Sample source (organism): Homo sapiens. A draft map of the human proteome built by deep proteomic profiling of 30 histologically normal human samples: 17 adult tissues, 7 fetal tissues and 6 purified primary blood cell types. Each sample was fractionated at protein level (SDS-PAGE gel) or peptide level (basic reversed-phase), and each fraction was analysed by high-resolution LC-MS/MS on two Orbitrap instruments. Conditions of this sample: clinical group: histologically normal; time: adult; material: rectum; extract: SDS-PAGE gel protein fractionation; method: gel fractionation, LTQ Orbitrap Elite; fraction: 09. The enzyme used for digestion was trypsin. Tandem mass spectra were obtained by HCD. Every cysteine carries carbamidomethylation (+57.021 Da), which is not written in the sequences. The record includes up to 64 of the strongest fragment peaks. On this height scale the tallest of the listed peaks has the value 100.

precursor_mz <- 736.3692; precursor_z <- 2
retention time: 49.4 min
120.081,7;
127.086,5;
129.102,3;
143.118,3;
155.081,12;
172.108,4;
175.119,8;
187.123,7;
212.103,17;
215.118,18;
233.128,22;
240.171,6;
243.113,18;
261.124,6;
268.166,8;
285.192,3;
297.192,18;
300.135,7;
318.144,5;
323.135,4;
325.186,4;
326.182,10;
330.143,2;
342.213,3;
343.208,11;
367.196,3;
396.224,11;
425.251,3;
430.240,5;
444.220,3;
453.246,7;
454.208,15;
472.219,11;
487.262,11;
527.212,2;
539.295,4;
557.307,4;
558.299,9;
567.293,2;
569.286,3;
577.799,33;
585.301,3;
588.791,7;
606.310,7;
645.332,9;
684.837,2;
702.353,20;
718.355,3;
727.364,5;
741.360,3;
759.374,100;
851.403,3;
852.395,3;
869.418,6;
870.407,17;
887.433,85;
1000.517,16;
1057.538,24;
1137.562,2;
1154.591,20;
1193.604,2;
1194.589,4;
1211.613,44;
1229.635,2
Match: [Acetyl]-AFGPGLQGGSAGSPAR (very high)
Molecular formula: C63H98N20O21 | Monoisotopic mass: 1470.7215 Da | Precursor mass error: +1.6 ppm | Source protein: Filamin-A (FLNA, P21333) | Location: 1072-1087 | Neutral mass: 1470.724 Da
Fragment assignments:
120.081,7 Imm-F;
127.086,5 int. GP-CO;
129.102,3 none;
143.118,3 none;
155.081,12 int. GP;
172.108,4 none;
175.119,8 y1;
187.123,7 none;
212.103,17 int. GPG;
215.118,18 none;
233.128,22 a2;
240.171,6 none;
243.113,18 b2-H2O;
261.124,6 b2;
268.166,8 int. PGL;
285.192,3 none;
297.192,18 none;
300.135,7 b3-H2O;
318.144,5 b3;
323.135,4 none;
325.186,4 int. GPGL;
326.182,10 y3-NH3;
330.143,2 int. QGGS;
342.213,3 none;
343.208,11 y3;
367.196,3 none;
396.224,11 int. PGLQ;
425.251,3 none;
430.240,5 y4;
444.220,3 y10++;
453.246,7 int. PGLQG;
454.208,15 b5-H2O;
472.219,11 b5;
487.262,11 y5;
527.212,2 none;
539.295,4 none;
557.307,4 a6;
558.299,9 y6;
567.293,2 b6-H2O;
569.286,3 y13-NH3++;
577.799,33 y13++;
585.301,3 b6;
588.791,7 none;
606.310,7 y14++;
645.332,9 y7;
684.837,2 none;
702.353,20 y8;
718.355,3 none;
727.364,5 parent-H2O++;
741.360,3 y9-H2O;
759.374,100 y9;
851.403,3 none;
852.395,3 none;
869.418,6 y10-H2O;
870.407,17 y10-NH3;
887.433,85 y10;
1000.517,16 y11;
1057.538,24 y12;
1137.562,2 y13-NH3;
1154.591,20 y13;
1193.604,2 y14-H2O;
1194.589,4 y14-NH3;
1211.613,44 y14;
1229.635,2 none